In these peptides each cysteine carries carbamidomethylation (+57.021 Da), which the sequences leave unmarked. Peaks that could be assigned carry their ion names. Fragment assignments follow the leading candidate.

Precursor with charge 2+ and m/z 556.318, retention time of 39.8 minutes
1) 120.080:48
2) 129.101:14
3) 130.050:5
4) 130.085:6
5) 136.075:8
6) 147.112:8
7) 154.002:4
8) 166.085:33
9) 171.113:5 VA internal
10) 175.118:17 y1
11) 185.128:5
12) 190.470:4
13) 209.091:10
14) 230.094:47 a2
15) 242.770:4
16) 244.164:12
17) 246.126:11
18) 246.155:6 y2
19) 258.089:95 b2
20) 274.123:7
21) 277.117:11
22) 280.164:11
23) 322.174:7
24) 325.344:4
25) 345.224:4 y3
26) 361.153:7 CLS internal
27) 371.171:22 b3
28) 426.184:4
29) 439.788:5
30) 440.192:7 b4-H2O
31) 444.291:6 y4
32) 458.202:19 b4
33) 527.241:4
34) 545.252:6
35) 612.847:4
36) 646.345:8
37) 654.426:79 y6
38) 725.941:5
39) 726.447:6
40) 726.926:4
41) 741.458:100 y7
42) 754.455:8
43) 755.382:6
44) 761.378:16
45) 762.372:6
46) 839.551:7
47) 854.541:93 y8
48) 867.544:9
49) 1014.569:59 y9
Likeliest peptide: PCLSPLVVAR (confidence 99%)
Modifications: only the fixed ones; Formula: C49H86N14O13S; Matched intensity: 64%; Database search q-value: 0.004; Species: Caenorhabditis elegans; Precursor neutral mass: 1110.621 Da; Stretches of unproven order: P5-L6

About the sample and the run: Sample origin: Caenorhabditis elegans. The protein sample was treated with trypsin for digestion. The peptide ions were fragmented by HCD; the mass spectrometer was Orbitrap Exploris 480.